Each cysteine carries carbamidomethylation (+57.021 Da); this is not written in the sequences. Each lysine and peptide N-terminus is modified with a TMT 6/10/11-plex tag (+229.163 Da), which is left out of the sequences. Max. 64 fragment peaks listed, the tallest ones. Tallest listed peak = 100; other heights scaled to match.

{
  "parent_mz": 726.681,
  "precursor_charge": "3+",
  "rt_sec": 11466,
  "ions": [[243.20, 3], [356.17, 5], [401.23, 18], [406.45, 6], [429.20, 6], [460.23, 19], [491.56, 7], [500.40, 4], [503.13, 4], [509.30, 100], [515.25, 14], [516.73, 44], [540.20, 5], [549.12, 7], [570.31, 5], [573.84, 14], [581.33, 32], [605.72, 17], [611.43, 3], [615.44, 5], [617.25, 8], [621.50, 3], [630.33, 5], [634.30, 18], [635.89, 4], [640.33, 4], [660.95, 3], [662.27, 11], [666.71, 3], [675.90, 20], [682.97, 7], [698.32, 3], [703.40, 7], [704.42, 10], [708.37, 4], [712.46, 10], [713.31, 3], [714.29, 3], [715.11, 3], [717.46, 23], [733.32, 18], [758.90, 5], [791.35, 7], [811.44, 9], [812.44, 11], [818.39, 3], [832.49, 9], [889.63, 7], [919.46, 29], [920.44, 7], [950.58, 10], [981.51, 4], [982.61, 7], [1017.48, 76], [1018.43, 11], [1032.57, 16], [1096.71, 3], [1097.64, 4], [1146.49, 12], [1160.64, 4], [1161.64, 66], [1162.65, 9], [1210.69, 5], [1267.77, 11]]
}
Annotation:
| m/z | ion |
|---|---|
| 401.23 | y3 |
| 515.25 | y4 |
| 662.27 | y5 |
| 791.35 | y6 |
| 1017.48 | y8 |
| 509.30 | y8++ |
| 1146.49 | y9 |
| 573.84 | y9++ |
| 570.31 | b3 |
| 733.32 | b4 |
| 919.46 | b5 |
| 1032.57 | b6 |
| 516.73 | b6++ |
| 1161.64 | b7 |
| 581.33 | b7++ |
| 758.90 | b10++ |
| 832.49 | b11++ |
| 889.63 | b12++ |
| 1018.43 | y8 M+1 |
| 1162.65 | b7 M+1 |
Ranked matches: {"NPEYWLEPEEFNPER": "almost certain"}
Elemental formula: C97[13C]4H141N22[15N]O31 | Theoretical neutral mass: 2177.0268 Da | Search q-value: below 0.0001 | Species: Rattus norvegicus | Precursor neutral mass: 2177.021 Da | Order not fixed by the main ion series: N1-E3, P8-E9, P13-R15

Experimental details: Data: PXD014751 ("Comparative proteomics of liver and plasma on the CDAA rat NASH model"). The sample was taken from Rattus norvegicus. Conditions of this sample: strain: Han Wistar (RjHan:WI); time: 12 weeks on diet; diet: CDAA and CSAA animals mixed in one TMT plex. Digestion was done with trypsin. Recorded with CID fragmentation (instrument: Orbitrap Fusion Lumos). Expect fragment mass errors of up to 0.5 m/z.